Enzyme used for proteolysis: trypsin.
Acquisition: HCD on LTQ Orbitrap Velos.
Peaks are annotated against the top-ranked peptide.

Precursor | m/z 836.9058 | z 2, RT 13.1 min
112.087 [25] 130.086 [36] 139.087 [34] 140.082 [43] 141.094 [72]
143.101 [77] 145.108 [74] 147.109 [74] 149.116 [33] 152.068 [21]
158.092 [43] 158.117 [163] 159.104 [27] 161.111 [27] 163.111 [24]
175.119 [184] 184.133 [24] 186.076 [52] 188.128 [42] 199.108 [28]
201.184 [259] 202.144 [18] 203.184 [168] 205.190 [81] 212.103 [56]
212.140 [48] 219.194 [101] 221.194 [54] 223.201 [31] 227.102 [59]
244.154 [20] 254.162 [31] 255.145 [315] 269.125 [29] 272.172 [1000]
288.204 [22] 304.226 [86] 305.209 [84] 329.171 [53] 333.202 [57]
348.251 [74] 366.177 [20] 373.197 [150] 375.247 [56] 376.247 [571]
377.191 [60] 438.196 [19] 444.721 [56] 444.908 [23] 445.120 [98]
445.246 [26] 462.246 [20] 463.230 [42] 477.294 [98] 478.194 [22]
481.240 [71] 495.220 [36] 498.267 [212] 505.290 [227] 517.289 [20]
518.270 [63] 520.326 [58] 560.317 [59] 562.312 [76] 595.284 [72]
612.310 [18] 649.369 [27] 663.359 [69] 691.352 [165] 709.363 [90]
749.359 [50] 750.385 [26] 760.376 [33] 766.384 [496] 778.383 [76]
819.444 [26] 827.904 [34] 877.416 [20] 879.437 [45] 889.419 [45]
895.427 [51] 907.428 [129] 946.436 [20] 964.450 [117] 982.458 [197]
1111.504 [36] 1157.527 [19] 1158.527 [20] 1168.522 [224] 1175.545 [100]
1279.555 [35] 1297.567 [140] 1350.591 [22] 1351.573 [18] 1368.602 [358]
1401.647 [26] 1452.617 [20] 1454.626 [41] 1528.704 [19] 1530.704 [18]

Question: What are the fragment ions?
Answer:
112.087: Imm-R-NH3
158.092: y1-NH3
175.119: y1
199.108: internal PE-CO
212.103: internal PN
227.102: internal PE
254.162: y2-H2O
255.145: y2-NH3
269.125: internal GPN
272.172: y2
305.209: whole tag
348.251: a1
366.177: internal GPNP
376.247: b1
438.196: internal PNPE
477.294: a2
481.240: y4-NH3
498.267: y4
505.290: b2
562.312: b3
595.284: y5-NH3
612.310: y5
663.359: a4
691.352: b4
709.363: y6
749.359: y7-NH3
750.385: a5
760.376: b5-H2O
766.384: y7
778.383: b5
827.904: p-H2O++
877.416: y8-H2O
879.437: a6
889.419: b6-H2O
895.427: y8
907.428: b6
946.436: b7-H2O
964.450: b7
982.458: y9
1111.504: y10
1157.527: b9-H2O
1158.527: b9-NH3
1168.522: y11
1175.545: b9
1279.555: y12-H2O
1297.567: y12
1401.647: b11

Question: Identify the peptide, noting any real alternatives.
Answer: [iTRAQ8plex]-AEGESEGPNPEPR (prob. 99%)

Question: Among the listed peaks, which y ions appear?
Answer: y1, y2, y4, y5, y6, y7, y8, y9, y10, y11 and y12.

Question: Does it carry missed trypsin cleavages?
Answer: Missed sites: 0.

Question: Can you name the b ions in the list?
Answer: b1, b2, b3, b4, b5, b6, b7, b9 and b11.

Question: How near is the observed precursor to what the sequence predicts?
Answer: Referenced to the computed m/z of 836.9076, the error is -2.2 ppm.